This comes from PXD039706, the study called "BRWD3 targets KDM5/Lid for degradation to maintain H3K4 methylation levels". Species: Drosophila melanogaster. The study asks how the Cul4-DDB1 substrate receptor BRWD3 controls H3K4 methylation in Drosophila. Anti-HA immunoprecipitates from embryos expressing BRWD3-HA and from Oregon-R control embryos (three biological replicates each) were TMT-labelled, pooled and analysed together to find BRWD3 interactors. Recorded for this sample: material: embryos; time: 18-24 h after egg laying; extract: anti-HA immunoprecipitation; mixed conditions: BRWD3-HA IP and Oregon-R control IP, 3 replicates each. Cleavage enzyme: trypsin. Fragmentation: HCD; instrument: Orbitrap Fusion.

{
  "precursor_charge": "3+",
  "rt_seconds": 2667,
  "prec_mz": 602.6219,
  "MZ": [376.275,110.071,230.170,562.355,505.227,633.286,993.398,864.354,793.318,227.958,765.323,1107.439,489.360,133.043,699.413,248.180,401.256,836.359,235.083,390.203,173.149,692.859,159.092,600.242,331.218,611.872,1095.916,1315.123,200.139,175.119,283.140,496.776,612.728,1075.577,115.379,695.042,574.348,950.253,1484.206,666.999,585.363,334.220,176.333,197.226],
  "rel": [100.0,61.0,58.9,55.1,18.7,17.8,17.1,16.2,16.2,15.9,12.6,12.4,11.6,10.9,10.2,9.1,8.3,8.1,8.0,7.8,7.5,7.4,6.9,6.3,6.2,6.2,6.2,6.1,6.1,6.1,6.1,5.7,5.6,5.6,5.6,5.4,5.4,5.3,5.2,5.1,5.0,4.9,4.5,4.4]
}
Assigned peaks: 110.07 = H immonium, 133.04 = C(cam) immonium, 159.09 = W immonium, 230.17 = intact tag, 376.28 = y(1), 390.20 = b(1), 505.23 = b(2), 562.36 = y(2), 633.29 = b(3), 699.41 = y(3), 765.32 = a(4), 793.32 = b(4), 836.36 = a(5), 864.35 = b(5), 993.40 = b(6), 1107.44 = b(7)
Plausible peptides:
#1 (tmt)-C(cam)DQC(cam)AENHWK(tmt) (confident, 99%)
Mods: a TMT 6/10/11-plex tag on the N-terminus, carbamidomethylation on C1, carbamidomethylation on C4 and a TMT 6/10/11-plex tag on K10
Theoretical neutral mass: 1804.8391 Da
Error: +2.7 ppm
Backbone bonds with an ion: 9 of 9
Precursor neutral mass: 1804.844 Da
Stretches of unproven order: none